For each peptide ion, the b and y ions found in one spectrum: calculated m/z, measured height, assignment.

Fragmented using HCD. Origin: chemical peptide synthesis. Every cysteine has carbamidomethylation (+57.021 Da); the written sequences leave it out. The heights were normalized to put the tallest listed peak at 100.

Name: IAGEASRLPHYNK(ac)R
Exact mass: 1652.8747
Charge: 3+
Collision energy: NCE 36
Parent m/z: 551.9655
175.119 <5> y1
185.128 <10> b2
242.150 <1> b3
345.224 <1> y2
380.198 <1> y5^2+
459.267 <1> y3
606.833 <4> y9^2+
622.331 <6> y4
642.352 <20> y10^2+
685.363 <2> b7
706.873 <7> y11^2+
735.384 <87> y12^2+
759.390 <2> y5
770.903 <100> y13^2+
856.442 <11> y6
969.526 <4> y7

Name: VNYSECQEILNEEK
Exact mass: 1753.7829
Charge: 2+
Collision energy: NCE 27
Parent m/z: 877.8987
147.113 <8> y1
214.119 <94> b2
276.155 <17> y2
377.182 <23> b3
405.198 <13> y3
464.214 <8> b4
519.241 <55> y4
581.774 <6> y9^2+
593.257 <5> b5
632.325 <66> y5
646.295 <4> y10^2+
689.811 <5> y11^2+
745.409 <30> y6
753.287 <5> b6
771.343 <35> y12^2+
828.365 <6> y13^2+
874.452 <32> y7
881.346 <4> b7
1002.510 <28> y8
1010.388 <12> b8
1123.472 <11> b9
1162.541 <69> y9
1236.557 <4> b10
1291.583 <44> y10
1378.615 <100> y11
1479.642 <3> b12
1541.679 <40> y12
1655.722 <4> y13

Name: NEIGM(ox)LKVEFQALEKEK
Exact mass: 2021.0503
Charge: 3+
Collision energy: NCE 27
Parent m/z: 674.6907
147.113 <5> y1
244.093 <86> b2
276.155 <3> y2
357.177 <29> b3
359.211 <3> y6^2+
404.250 <9> y3
414.198 <3> b4
423.240 <3> y7^2+
496.774 <9> y8^2+
515.766 <1> b9^2+
533.293 <8> y4
589.300 <3> b10^2+
610.830 <4> y10^2+
646.377 <14> y5
674.877 <14> y11^2+
688.848 <4> b12^2+
717.414 <24> y6
731.419 <9> y12^2+
804.937 <8> y13^2+
833.448 <100> y14^2+
845.473 <8> y7
889.990 <91> y15^2+
901.481 <1> b8
938.480 <3> b16^2+
954.511 <5> y16^2+
992.541 <6> y8
1030.524 <4> b9
1121.584 <5> y9
1177.592 <1> b10
1220.652 <4> y10

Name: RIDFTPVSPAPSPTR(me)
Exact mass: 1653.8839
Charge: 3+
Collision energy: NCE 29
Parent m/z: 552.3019
189.135 <2> y1
286.164 <26> y5^2+
317.171 <2> b5^2+
321.682 <3> y6^2+
365.698 <7> b6^2+
370.208 <20> y7^2+
385.219 <4> b3
387.235 <9> y3
413.725 <11> y8^2+
415.232 <3> b7^2+
458.748 <7> b8^2+
474.267 <6> y4
507.274 <4> b9^2+
511.785 <1> y10^2+
532.288 <5> b4
542.793 <3> b10^2+
571.320 <100> y5
633.336 <46> b5
642.357 <14> y6
739.410 <54> y7
826.442 <22> y8
829.457 <34> b7
916.489 <39> b8
925.510 <2> y9
1084.579 <8> b10